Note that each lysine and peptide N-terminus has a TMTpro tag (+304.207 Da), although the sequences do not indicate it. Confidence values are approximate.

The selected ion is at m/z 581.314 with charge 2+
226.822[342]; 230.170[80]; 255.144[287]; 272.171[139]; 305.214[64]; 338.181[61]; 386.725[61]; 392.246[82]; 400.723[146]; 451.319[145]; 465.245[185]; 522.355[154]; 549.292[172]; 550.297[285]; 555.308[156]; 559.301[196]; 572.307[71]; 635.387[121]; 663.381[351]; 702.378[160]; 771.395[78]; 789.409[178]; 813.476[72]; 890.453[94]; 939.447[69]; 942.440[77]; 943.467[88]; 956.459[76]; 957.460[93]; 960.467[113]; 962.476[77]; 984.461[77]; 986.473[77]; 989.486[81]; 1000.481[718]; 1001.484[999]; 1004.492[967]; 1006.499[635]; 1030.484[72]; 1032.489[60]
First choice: SYFSTPR - 99%
Molecular formula: C47[13C]7H81N11[15N]2O15
Protein match: ABC transporter substrate-binding protein (Bd1982, Q6MLM5)
Species: Bdellovibrio bacteriovorus
Measured neutral mass: 1160.613 Da
Order taken from the database: P6-R7
Matched peaks: 255.144 is y2-17, 789.409 is b4, 702.378 is b3, 555.308 is b2, 272.171 is y2, 890.453 is b5, 392.246 is b1, 771.395 is b4-18, 572.307 is prec-18(2+), 305.214 is tag ion

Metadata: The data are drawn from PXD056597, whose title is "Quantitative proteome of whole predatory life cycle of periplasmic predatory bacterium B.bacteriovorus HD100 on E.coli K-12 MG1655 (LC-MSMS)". Biological source: Bdellovibrio bacteriovorus HD100. Experimental condition: strain: HD100 and K-12 MG1655; material: cell pellet; genotype: wild type; medium: Ca/HEPES buffer. enzyme=trypsin. The experiment used Orbitrap Fusion Lumos as its mass spectrometer.